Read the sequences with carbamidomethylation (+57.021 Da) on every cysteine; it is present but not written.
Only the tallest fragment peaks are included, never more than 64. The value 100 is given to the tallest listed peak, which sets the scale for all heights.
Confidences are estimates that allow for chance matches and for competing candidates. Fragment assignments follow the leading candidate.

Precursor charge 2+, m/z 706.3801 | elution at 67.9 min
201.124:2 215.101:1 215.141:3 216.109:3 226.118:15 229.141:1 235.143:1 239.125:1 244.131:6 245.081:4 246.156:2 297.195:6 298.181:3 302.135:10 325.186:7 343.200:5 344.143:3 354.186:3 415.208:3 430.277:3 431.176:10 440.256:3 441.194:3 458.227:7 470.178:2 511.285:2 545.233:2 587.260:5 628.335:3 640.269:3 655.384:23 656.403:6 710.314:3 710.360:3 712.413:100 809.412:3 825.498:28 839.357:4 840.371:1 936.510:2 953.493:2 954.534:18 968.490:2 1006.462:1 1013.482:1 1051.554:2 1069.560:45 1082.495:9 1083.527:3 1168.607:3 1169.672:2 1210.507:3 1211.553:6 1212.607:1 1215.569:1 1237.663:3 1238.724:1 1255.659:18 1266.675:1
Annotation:
- 215.10: VD internal
- 226.12: PQ internal
- 246.16: y2
- 302.14: SVD internal
- 344.14: VDE internal
- 430.28: y4
- 431.18: SVDE internal
- 628.34: y12²⁺
- 655.38: y6
- 712.41: y7
- 825.50: y8
- 936.51: y9-H2O
- 954.53: y9
- 1051.55: y10-H2O
- 1069.56: y10
- 1237.66: b12
- 1255.66: y12
Ranking:
1) RSVDEIGPQALAR: 0.90
Chemical formula: C59H102N20O20 | Share of listed intensity explained: 68% | Bonds covered: 9 of 12 | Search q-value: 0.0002 | Source protein: Globin domain-containing protein (LOC110486352, A0A8C7TAK3) | Taxon: Oncorhynchus mykiss | Residues whose order the peaks leave open: S2-V3, P8-Q9, A10-L11

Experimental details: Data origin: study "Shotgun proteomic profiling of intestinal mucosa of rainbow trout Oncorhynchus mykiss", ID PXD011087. Origin (species): Oncorhynchus mykiss. Sample details: material: posterior intestinal mucosa; treatment: mock exposure (sterile tryptic soya broth); time: 3 days post exposure; extract: FASP tryptic digest. The digestion used trypsin. Measured on TripleTOF 5600.